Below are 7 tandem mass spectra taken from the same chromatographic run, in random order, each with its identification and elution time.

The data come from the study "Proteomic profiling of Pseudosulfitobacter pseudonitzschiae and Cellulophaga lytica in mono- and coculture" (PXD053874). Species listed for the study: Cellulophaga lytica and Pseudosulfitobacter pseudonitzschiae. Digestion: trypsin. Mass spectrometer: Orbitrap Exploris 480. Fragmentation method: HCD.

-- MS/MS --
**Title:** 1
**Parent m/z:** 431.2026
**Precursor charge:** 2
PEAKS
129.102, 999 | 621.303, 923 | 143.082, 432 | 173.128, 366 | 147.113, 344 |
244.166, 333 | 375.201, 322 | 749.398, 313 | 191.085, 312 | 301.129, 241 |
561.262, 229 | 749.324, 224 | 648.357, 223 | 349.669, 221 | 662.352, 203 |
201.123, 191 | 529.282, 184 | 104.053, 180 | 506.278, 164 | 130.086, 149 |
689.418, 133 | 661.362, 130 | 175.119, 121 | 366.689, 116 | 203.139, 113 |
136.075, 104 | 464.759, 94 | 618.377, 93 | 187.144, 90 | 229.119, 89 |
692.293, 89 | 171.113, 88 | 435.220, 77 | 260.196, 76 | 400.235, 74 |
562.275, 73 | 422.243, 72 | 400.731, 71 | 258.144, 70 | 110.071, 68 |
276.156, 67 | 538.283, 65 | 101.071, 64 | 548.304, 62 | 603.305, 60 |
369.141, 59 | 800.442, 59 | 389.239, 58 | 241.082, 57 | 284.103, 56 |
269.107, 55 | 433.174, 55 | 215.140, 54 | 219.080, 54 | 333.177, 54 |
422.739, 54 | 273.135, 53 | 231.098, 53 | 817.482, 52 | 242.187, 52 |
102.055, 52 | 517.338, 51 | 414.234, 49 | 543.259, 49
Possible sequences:
- YHMPGEK	almost certain
Assigned peaks:
m/z 102.055: Imm-E
m/z 104.053: Imm-M
m/z 110.071: Imm-H
m/z 129.102: y1-H2O
m/z 130.086: y1-NH3
m/z 136.075: Imm-Y
m/z 147.113: y1
m/z 258.144: y2-H2O
m/z 273.135: a2
m/z 276.156: y2
m/z 301.129: b2
m/z 333.177: y3
m/z 349.669: y6^2
m/z 543.259: y5-H2O
Probably mixed in: SMEEQATKIEK (3+, m/z 431.88): b2 219.080, y3 389.239, y4 517.338, y6 689.418, y7 817.482
tR = 12.2 min

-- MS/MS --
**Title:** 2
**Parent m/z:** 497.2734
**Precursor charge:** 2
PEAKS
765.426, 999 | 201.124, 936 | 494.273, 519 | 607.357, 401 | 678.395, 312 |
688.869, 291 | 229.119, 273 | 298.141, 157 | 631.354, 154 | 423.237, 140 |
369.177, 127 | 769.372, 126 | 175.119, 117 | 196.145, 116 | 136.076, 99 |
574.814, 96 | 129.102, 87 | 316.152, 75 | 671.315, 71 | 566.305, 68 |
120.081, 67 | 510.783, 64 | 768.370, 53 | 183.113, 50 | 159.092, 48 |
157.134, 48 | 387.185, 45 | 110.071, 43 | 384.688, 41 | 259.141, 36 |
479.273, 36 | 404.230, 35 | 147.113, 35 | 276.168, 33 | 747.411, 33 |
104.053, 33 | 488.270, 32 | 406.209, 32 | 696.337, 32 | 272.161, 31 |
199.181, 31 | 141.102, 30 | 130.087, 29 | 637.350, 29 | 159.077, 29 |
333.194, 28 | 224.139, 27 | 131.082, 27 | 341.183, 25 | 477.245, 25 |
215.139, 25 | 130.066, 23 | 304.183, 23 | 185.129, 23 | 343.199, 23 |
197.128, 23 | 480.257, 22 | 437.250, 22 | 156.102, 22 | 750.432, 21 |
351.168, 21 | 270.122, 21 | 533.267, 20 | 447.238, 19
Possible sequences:
- DLSAIAFTR	almost certain
Assigned peaks:
m/z 120.081: Imm-F
m/z 131.082: internal SA-CO
m/z 157.134: internal AI-CO
m/z 159.077: internal SA
m/z 175.119: y1
m/z 185.129: internal AI
m/z 201.124: a2
m/z 229.119: b2
m/z 259.141: y2-NH3
m/z 272.161: internal LSA
m/z 276.168: y2
m/z 298.141: b3-H2O
m/z 304.183: y5^2
m/z 316.152: b3
m/z 343.199: internal SAIA
m/z 369.177: b4-H2O
m/z 387.185: b4
m/z 406.209: y3-NH3
m/z 423.237: y3
m/z 477.245: y4-NH3
m/z 488.270: precursor-H2O^2
m/z 494.273: y4
m/z 607.357: y5
m/z 678.395: y6
m/z 747.411: y7-H2O
m/z 765.426: y7
tR = 31.6 min

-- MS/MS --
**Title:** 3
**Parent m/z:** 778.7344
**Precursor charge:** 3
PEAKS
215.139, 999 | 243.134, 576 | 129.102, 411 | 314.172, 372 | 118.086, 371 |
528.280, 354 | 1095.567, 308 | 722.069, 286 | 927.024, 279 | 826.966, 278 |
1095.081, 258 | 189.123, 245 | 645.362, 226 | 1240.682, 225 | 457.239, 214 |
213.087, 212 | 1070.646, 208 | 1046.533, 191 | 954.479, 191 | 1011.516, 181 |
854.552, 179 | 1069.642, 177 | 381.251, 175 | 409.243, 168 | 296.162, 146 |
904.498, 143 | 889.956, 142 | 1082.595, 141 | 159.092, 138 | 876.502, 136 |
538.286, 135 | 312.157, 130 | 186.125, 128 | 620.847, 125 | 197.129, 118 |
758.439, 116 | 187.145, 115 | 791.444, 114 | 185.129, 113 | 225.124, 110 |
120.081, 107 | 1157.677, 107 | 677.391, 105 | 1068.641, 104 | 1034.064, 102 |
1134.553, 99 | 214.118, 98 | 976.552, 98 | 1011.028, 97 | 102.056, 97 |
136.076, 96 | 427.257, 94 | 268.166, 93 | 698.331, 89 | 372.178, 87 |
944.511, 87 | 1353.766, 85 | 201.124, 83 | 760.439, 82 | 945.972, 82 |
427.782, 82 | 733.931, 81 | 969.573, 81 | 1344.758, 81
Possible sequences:
- ELALELEEKGYDWIKQEAAV	almost certain
Assigned peaks:
m/z 102.056: a1
m/z 118.086: y1
m/z 136.076: Imm-Y
m/z 159.092: Imm-W
m/z 185.129: internal LA
m/z 186.125: internal KG
m/z 189.123: y2
m/z 215.139: a2
m/z 225.124: b2-H2O
m/z 243.134: b2
m/z 296.162: b3-H2O
m/z 314.172: b3
m/z 372.178: internal ELE
m/z 409.243: b4-H2O
m/z 427.257: b4
m/z 457.239: internal KQEA
m/z 528.280: b9^2
m/z 538.286: b5-H2O
m/z 645.362: y6
m/z 758.439: y7
m/z 889.956: y15^2
m/z 944.511: y8
m/z 945.972: y16-NH3^2
m/z 954.479: y16^2
m/z 1011.028: y17^2
m/z 1046.533: y18^2
m/z 1095.567: b10-NH3
tR = 46.4 min

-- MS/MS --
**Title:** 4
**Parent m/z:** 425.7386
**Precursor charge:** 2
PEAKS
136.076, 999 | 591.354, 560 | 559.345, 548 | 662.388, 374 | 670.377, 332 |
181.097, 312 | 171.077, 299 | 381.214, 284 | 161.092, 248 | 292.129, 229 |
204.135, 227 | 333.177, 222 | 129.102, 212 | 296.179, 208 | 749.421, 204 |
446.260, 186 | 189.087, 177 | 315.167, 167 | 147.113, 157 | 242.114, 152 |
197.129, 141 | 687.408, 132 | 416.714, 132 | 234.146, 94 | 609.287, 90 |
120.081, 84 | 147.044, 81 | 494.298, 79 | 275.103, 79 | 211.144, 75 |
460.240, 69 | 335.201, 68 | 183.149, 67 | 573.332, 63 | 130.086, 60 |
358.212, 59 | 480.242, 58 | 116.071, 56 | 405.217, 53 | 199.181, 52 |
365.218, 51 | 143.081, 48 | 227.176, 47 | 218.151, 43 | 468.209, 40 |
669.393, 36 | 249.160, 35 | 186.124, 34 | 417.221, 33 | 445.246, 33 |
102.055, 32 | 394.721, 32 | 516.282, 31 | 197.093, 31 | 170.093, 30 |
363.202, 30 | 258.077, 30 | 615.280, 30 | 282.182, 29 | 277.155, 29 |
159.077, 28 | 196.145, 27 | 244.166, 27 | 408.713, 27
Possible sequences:
- TSAPIFSK	almost certain
Assigned peaks:
m/z 120.081: Imm-F
m/z 129.102: y1-H2O
m/z 130.086: y1-NH3
m/z 147.113: y1
m/z 161.092: a2
m/z 171.077: b2-H2O
m/z 189.087: b2
m/z 234.146: y2
m/z 242.114: b3-H2O
m/z 282.182: internal API
m/z 296.179: y5^2
m/z 358.212: internal PIF
m/z 363.202: y3-H2O
m/z 381.214: y3
m/z 417.221: precursor-NH3^2
m/z 445.246: internal PIFS
m/z 494.298: y4
m/z 591.354: y5
m/z 662.388: y6
m/z 749.421: y7
tR = 18.8 min

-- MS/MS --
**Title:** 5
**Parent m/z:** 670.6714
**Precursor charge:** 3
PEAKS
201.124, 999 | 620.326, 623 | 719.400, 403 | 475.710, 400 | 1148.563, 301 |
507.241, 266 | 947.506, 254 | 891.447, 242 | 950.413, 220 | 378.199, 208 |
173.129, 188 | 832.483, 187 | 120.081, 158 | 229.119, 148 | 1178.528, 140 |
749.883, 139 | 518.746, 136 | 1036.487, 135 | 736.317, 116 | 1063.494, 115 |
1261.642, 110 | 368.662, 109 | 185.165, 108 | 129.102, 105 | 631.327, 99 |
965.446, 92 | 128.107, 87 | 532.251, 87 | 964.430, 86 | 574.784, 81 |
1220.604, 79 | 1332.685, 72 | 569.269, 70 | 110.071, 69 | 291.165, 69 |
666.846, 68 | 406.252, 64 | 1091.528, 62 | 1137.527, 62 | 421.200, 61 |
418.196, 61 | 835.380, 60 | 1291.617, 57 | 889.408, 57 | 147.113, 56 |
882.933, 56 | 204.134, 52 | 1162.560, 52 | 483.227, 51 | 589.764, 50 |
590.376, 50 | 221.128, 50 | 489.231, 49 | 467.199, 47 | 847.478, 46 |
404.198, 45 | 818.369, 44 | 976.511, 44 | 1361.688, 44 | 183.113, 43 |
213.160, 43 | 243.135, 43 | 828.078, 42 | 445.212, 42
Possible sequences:
- DIPWHNSNVDLVIESSGK	almost certain
Assigned peaks:
m/z 110.071: Imm-H
m/z 129.102: y1-H2O
m/z 147.113: y1
m/z 185.165: internal LV-CO
m/z 201.124: a2
m/z 204.134: y2
m/z 213.160: internal LV
m/z 229.119: b2
m/z 243.135: internal IE
m/z 291.165: y3
m/z 378.199: y4
m/z 421.200: internal PWH
m/z 489.231: y5-H2O
m/z 507.241: y5
m/z 532.251: b9^2
m/z 589.764: b10^2
m/z 620.326: y6
m/z 719.400: y7
m/z 736.317: internal PWHNSN
m/z 749.883: y14^2
m/z 832.483: y8
m/z 882.933: y16-NH3^2
m/z 891.447: y16^2
m/z 947.506: y9
m/z 964.430: b8
m/z 1063.494: b9
m/z 1178.528: b10
m/z 1291.617: b11
m/z 1361.688: y13
tR = 32.7 min

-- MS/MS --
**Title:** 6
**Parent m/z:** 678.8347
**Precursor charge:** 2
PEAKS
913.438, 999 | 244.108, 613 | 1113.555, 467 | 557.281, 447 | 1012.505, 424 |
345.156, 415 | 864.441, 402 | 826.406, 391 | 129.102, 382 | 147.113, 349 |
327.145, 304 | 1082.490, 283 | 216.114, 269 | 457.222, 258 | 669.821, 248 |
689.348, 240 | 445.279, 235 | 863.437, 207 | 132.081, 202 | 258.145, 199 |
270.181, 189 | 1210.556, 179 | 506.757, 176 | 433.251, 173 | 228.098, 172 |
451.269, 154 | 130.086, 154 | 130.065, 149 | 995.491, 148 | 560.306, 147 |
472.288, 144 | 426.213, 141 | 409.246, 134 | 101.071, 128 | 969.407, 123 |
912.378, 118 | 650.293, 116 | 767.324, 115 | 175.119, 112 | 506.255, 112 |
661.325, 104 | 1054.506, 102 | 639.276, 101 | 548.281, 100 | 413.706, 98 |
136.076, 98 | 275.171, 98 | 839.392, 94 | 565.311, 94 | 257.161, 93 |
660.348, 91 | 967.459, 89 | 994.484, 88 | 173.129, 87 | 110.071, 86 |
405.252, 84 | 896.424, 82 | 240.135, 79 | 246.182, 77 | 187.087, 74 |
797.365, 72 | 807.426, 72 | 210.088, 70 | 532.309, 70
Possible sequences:
- GWTVSHEDGLQK	almost certain
Assigned peaks:
m/z 101.071: Imm-Q
m/z 110.071: Imm-H
m/z 129.102: y1-H2O
m/z 130.086: y1-NH3
m/z 147.113: y1
m/z 216.114: a2
m/z 244.108: b2
m/z 257.161: y2-H2O
m/z 258.145: y2-NH3
m/z 275.171: y2
m/z 327.145: b3-H2O
m/z 345.156: b3
m/z 413.706: y7^2
m/z 426.213: b4-H2O
m/z 445.279: y4
m/z 457.222: y8^2
m/z 506.757: y9^2
m/z 548.281: y10-H2O^2
m/z 557.281: y10^2
m/z 560.306: y5
m/z 669.821: precursor-H2O^2
m/z 689.348: y6
m/z 797.365: b7
m/z 826.406: y7
m/z 912.378: b8
m/z 913.438: y8
m/z 969.407: b9
m/z 1012.505: y9
m/z 1082.490: b10
m/z 1113.555: y10
m/z 1210.556: b11
tR = 18.2 min

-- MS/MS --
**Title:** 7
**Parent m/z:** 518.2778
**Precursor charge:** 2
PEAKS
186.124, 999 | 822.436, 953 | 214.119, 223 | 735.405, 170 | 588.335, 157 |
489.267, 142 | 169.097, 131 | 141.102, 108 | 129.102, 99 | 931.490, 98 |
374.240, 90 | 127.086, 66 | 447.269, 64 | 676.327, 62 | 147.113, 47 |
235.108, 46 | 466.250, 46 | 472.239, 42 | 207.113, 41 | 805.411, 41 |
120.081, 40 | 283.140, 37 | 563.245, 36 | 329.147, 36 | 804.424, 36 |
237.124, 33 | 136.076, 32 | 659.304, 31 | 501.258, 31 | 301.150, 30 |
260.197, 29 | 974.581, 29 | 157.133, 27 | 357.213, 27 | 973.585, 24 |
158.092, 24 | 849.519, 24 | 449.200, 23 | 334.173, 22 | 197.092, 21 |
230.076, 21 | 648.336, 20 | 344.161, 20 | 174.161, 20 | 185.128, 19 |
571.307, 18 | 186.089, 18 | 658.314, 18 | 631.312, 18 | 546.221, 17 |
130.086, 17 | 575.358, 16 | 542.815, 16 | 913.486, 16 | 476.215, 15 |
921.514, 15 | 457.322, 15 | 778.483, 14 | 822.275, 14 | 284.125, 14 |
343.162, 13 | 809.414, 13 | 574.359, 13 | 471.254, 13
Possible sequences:
- NVSFVDNLK	almost certain
Assigned peaks:
m/z 120.081: Imm-F
m/z 129.102: y1-H2O
m/z 130.086: y1-NH3
m/z 147.113: y1
m/z 186.124: a2
m/z 197.092: b2-NH3
m/z 207.113: internal SF-CO
m/z 214.119: b2
m/z 230.076: internal DN
m/z 235.108: internal SF
m/z 260.197: y2
m/z 283.140: b3-H2O
m/z 284.125: b3-NH3
m/z 301.150: b3
m/z 329.147: internal VDN
m/z 334.173: internal VSF
m/z 343.162: internal DNL
m/z 357.213: y3-NH3
m/z 374.240: y3
m/z 449.200: internal SFVD
m/z 471.254: y4-H2O
m/z 472.239: y4-NH3
m/z 476.215: internal FVDN
m/z 489.267: y4
m/z 571.307: y5-NH3
m/z 588.335: y5
m/z 735.405: y6
m/z 804.424: y7-H2O
m/z 805.411: y7-NH3
m/z 822.436: y7
tR = 27.1 min